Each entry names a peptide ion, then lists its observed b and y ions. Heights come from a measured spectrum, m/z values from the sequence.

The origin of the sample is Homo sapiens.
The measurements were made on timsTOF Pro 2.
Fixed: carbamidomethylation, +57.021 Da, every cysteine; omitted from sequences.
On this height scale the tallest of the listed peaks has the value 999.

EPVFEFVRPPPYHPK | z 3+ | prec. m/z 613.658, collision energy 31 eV
mz=683.867 int=999 (y11++)
mz=757.401 int=872 (y12++)
mz=619.346 int=797 (y10++)
mz=545.811 int=733 (y9++)
mz=244.166 int=680 (y2)
mz=599.816 int=617 (b10++)
mz=369.700 int=542 (y6++)
mz=835.446 int=542 (y7)
mz=381.224 int=510 (y3)
mz=496.277 int=510 (y8++)
mz=806.935 int=287 (y13++)
mz=738.393 int=266 (y6)
mz=798.404 int=266 (b13++)
mz=1004.520 int=213 (b8)
mz=641.341 int=117 (y5)
mz=848.419 int=117 (b7)

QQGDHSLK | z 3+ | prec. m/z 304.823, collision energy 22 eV
mz=242.648 int=999 (y4++)
mz=328.672 int=561 (y6++)
mz=327.136 int=340 (b6++)
mz=347.229 int=340 (y3)
mz=300.161 int=320 (y5++)
mz=484.288 int=320 (y4)
mz=656.336 int=313 (y6)
mz=599.315 int=157 (y5)

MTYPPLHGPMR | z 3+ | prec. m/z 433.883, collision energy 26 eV
mz=452.745 int=999 (y8++)
mz=807.429 int=841 (y7)
mz=404.218 int=716 (y7++)
mz=597.293 int=624 (y5)
mz=904.482 int=508 (y8)
mz=299.150 int=483 (y5++)
mz=355.692 int=466 (y6++)
mz=534.276 int=441 (y9++)
mz=460.234 int=425 (y4)
mz=710.377 int=216 (y6)
mz=403.212 int=175 (y3)
mz=590.264 int=83 (b5)

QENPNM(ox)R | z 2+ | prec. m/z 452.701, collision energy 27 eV
mz=533.250 int=999 (y4)
mz=372.151 int=753 (b3)
mz=436.197 int=753 (y3)
mz=647.293 int=680 (y5)
mz=776.336 int=333 (y6)
mz=258.108 int=159 (b2)
mz=322.154 int=159 (y2)

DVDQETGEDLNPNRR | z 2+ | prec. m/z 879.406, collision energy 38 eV
mz=587.231 int=999 (b5)
mz=458.188 int=789 (b4)
mz=542.316 int=789 (y4)
mz=769.443 int=789 (y6)
mz=445.263 int=605 (y3)
mz=989.369 int=526 (b9)

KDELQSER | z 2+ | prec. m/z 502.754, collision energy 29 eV
mz=876.406 int=999 (y7)
mz=761.379 int=814 (y6)
mz=519.252 int=424 (y4)
mz=373.172 int=353 (b3)
mz=632.336 int=348 (y5)
mz=391.194 int=336 (y3)
mz=614.314 int=256 (b5)
mz=244.129 int=126 (b2)
mz=701.346 int=109 (b6)
mz=486.256 int=88 (b4)

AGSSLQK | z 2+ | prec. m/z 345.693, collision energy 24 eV
mz=216.098 int=999 (b3)
mz=562.320 int=445 (y5)
mz=388.255 int=436 (y3)
mz=275.171 int=363 (y2)
mz=544.273 int=345 (b6)
mz=416.214 int=200 (b5)
mz=475.287 int=200 (y4)

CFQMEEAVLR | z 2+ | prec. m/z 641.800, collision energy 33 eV
mz=975.493 int=999 (y8)
mz=436.165 int=809 (b3)
mz=847.434 int=569 (y7)
mz=308.106 int=544 (b2)
mz=587.351 int=379 (y5)
mz=458.309 int=367 (y4)
mz=567.205 int=354 (b4)
mz=716.394 int=126 (y6)

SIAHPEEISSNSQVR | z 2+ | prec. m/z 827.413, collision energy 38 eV
mz=409.219 int=999 (b4)
mz=690.353 int=370 (y6)
mz=1148.554 int=284 (y10)
mz=635.315 int=148 (b6)
mz=890.469 int=136 (y8)

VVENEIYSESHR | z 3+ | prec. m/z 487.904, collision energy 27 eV
mz=778.348 int=999 (y6)
mz=615.284 int=882 (y5)
mz=528.253 int=543 (y4)
mz=1020.474 int=262 (y8)
mz=308.146 int=252 (y5++)
mz=389.678 int=228 (y6++)
mz=446.220 int=223 (y7++)
mz=632.284 int=194 (y10++)
mz=567.762 int=189 (y9++)
mz=891.432 int=189 (y7)
mz=442.230 int=179 (b4)
mz=199.144 int=170 (b2)
mz=1134.517 int=165 (y9)
mz=328.187 int=141 (b3)
mz=571.272 int=136 (b5)
mz=399.210 int=116 (y3)
mz=681.818 int=102 (y11++)
mz=684.356 int=58 (b6)

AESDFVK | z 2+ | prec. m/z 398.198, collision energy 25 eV
mz=595.309 int=999 (y5)
mz=288.119 int=545 (b3)
mz=393.250 int=545 (y3)
mz=508.277 int=527 (y4)
mz=724.351 int=527 (y6)
mz=201.087 int=381 (b2)
mz=246.181 int=254 (y2)

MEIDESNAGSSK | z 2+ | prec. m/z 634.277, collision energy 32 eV
mz=261.090 int=999 (b2)
mz=489.201 int=983 (b4)
mz=374.174 int=838 (b3)
mz=563.278 int=612 (y6)
mz=894.380 int=596 (y9)
mz=779.353 int=354 (y8)
mz=650.310 int=193 (y7)
mz=378.198 int=177 (y4)
mz=1007.464 int=161 (y10)

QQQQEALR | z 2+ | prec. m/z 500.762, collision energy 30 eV
mz=488.283 int=999 (y4)
mz=359.240 int=808 (y3)
mz=616.341 int=795 (y5)
mz=744.400 int=447 (y6)
mz=257.124 int=381 (b2)
mz=288.203 int=289 (y2)
mz=872.458 int=263 (y7)
mz=385.183 int=171 (b3)

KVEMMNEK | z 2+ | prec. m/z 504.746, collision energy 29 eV
mz=781.322 int=999 (y6)
mz=880.390 int=974 (y7)
mz=521.239 int=760 (y4)
mz=652.279 int=427 (y5)
mz=390.198 int=402 (y3)
mz=619.294 int=377 (b5)
mz=488.254 int=346 (b4)
mz=276.155 int=339 (y2)
mz=862.380 int=151 (b7)
mz=357.213 int=145 (b3)
mz=733.337 int=132 (b6)